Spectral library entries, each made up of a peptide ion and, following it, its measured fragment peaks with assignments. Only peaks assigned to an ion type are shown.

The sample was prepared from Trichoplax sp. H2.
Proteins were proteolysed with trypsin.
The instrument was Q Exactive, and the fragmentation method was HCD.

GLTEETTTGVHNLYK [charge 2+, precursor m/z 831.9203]
143.118: 100.0 <a2>, 254.150: 93.6 <b3-H2O>, 674.361: 84.2 <y5>, 1133.593: 80.2 <y10>, 147.112: 70.2 <y1>
310.175: 69.7 <y2>, 272.159: 65.3 <b3>, 129.102: 61.6 <y1-H2O>, 1032.537: 58.9 <y9>, 231.096: 57.8 <int. TE>
213.086: 57.1 <int. TE-H2O>, 931.494: 56.3 <y8>, 171.112: 55.5 <b2>, 537.300: 50.1 <y4>, 383.190: 49.5 <b4-H2O>
1262.630: 47.9 <y11>, 360.139: 28.2 <int. TEE>, 746.866: 24.4 <y13²⁺>, 200.138: 21.8 <int. NL-CO>, 512.228: 18.1 <b5-H2O>
203.102: 17.4 <int. TT>, 130.087: 15.5 <y1-NH3>, 1391.676: 15.2 <y12>, 228.133: 15.1 <int. NL>
How sure: 99%

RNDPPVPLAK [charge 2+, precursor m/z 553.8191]
386.178: 100.0 <b3>, 86.097: 94.1 <L/I immonium>, 679.351: 59.2 <b6>, 129.102: 56.3 <y1-H2O>, 147.113: 45.6 <y1>
428.286: 44.1 <y4>, 218.150: 40.5 <y2>, 84.081: 40.3 <K-NH3 immonium>, 721.461: 31.9 <y7>, 130.086: 27.6 <y1-NH3>
169.134: 22.9 <int. PV-CO>, 197.128: 20.9 <int. PV>, 282.180: 18.2 <int. PLA>, 211.144: 17.3 <int. PL>, 651.356: 14.3 <a6>
290.644: 13.7 <b5²⁺>, 183.149: 13.6 <int. PL-CO>, 388.705: 10.9 <b7²⁺>, 201.123: 6.2 <y2-NH3>, 200.139: 5.8 <y2-H2O>
369.149: 4.5 <b3-NH3>, 483.229: 4.5 <b4>, 331.233: 3.3 <y3>, 960.515: 3.3 <b9>, 294.181: 2.9 <int. PPV>
How sure: 99%